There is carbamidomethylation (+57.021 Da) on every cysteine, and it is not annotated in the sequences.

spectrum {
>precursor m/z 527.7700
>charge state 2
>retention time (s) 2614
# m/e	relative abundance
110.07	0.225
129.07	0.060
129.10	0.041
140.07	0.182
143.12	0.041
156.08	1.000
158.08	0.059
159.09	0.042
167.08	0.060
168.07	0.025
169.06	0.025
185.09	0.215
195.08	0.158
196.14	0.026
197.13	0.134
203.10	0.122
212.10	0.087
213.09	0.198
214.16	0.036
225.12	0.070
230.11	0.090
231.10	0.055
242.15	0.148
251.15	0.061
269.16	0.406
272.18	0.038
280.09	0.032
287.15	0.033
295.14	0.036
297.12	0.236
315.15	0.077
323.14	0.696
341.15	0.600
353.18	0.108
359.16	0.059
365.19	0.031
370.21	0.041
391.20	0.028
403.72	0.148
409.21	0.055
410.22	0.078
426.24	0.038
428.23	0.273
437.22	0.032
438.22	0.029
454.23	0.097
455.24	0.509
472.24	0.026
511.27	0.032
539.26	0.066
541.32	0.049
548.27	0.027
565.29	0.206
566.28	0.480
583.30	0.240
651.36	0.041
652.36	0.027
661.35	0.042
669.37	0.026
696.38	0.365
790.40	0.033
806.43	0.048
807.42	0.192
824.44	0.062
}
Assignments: 110.07: H immonium, 156.08: y1, 159.09: W immonium, 203.10: a2, 212.10: internal-TQ-H2O, 213.09: b2-H2O, 214.16: internal-QL-CO, 230.11: internal-TQ, 231.10: b2, 242.15: internal-QL, 251.15: y2-H2O, 269.16: y2, 287.15: internal-QW-CO, 315.15: internal-QW, 341.15: b3-H2O, 359.16: b3, 370.21: internal-QLQ, 428.23: internal-LQW, 454.23: b4-H2O, 455.24: y3, 472.24: b4, 541.32: internal-LQWL, 565.29: y4-H2O, 566.28: y4-NH3, 583.30: y4, 696.38: y5, 807.42: y6-NH3, 824.44: y6
Call: ETQLQWLH (99%)
Modified residues: none; Calculated mass: 1053.5243 Da; Intensity explained: 66%; Bond coverage: 6 of 7; Organism: Homo sapiens; Observed mass: 1053.525 Da; Order not fixed by the main ion series: E1-T2

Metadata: The sample is from Homo sapiens. Fragmentation type: HCD.